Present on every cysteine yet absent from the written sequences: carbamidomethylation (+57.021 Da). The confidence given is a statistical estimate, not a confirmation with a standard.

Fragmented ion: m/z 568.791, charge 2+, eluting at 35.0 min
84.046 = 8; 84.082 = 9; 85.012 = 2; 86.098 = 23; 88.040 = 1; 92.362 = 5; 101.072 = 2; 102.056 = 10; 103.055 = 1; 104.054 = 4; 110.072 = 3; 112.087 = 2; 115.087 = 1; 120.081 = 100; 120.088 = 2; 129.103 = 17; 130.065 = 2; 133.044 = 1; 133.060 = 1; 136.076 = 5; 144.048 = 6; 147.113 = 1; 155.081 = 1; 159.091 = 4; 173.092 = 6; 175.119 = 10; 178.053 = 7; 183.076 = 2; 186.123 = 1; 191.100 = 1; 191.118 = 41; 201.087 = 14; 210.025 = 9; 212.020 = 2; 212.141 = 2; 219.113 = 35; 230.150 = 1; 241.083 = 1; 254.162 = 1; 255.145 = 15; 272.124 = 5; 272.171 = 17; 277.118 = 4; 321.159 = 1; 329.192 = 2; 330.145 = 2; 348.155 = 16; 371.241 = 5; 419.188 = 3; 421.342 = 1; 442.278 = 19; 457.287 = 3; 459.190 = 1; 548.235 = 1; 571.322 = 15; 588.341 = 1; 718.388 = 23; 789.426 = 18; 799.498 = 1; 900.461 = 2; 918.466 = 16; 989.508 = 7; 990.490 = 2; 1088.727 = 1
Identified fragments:
- 84.046: immonium E-H2O
- 102.056: immonium E
- 112.087: immonium R-NH3
- 120.081: immonium F
- 173.092: internal AE-CO
- 175.119: y1
- 183.076: internal AE-H2O
- 191.118: a2
- 201.087: internal AE
- 219.113: b2
- 254.162: y2-H2O
- 255.145: y2-NH3
- 272.124: internal AEA
- 272.171: y2
- 277.118: internal FE
- 330.145: b3-H2O
- 348.155: b3
- 371.241: y3
- 419.188: b4
- 442.278: y4
- 571.322: y5
- 718.388: y6
- 789.426: y7
- 900.461: y8-H2O
- 918.466: y8
- 989.508: y9
Call: FAEAFEAVPR
Probability: 0.99
PTMs: none; Matched intensity: 75%; Cleavages seen: 9 of 9; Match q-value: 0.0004; Residues the ladder does not order: none

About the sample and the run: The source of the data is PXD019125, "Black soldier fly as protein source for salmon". Taxon: Salmo salar. Skin mucus soluble protein (20 µg in PBS, pH 8 with ammonium bicarbonate) digested with trypsin overnight; nanoLC (Ultimate 3000) coupled to Q Exactive LC-MS/MS; MaxQuant label-free (MaxLFQ) quantification against salmon proteome. Conditions of this sample: material: skin mucus; time: 7 weeks of feeding. The digest was prepared with trypsin. Data were collected with HCD fragmentation on Q Exactive.